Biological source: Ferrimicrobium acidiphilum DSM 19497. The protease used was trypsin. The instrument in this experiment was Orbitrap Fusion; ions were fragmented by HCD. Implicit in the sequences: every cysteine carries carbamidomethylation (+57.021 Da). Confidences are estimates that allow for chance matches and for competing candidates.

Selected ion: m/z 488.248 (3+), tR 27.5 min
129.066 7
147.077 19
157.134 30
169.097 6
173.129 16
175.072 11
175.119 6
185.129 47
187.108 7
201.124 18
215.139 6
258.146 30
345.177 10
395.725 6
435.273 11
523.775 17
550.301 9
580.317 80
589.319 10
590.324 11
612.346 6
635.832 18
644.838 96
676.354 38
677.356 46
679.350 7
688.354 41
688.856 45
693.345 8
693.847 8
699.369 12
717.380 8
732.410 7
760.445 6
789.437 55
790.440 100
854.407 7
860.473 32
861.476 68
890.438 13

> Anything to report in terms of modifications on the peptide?
No.

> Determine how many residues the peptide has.
Residue count: 12.

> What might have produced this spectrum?
#1 SSEIRPQDDLFR | confident

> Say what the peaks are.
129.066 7 ?
147.077 19 a2
157.134 30 ?
169.097 6 ?
173.129 16 ?
175.072 11 b2
175.119 6 y1
185.129 47 ?
187.108 7 ?
201.124 18 ?
215.139 6 ?
258.146 30 ?
345.177 10 ?
395.725 6 ?
435.273 11 y3
523.775 17 y8 2+
550.301 9 y4
580.317 80 y9 2+
589.319 10 ?
590.324 11 ?
612.346 6 ?
635.832 18 y10-H2O 2+
644.838 96 y10 2+
676.354 38 ?
677.356 46 ?
679.350 7 y11-H2O 2+
688.354 41 y11 2+
688.856 45 y11 2+ isotope
693.345 8 ?
693.847 8 ?
699.369 12 ?
717.380 8 ?
732.410 7 ?
760.445 6 ?
789.437 55 ?
790.440 100 ?
854.407 7 ?
860.473 32 ?
861.476 68 ?
890.438 13 y7

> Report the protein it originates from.
Neutral endopeptidase (pepO, A0A0D8FS07), residues 13 to 24.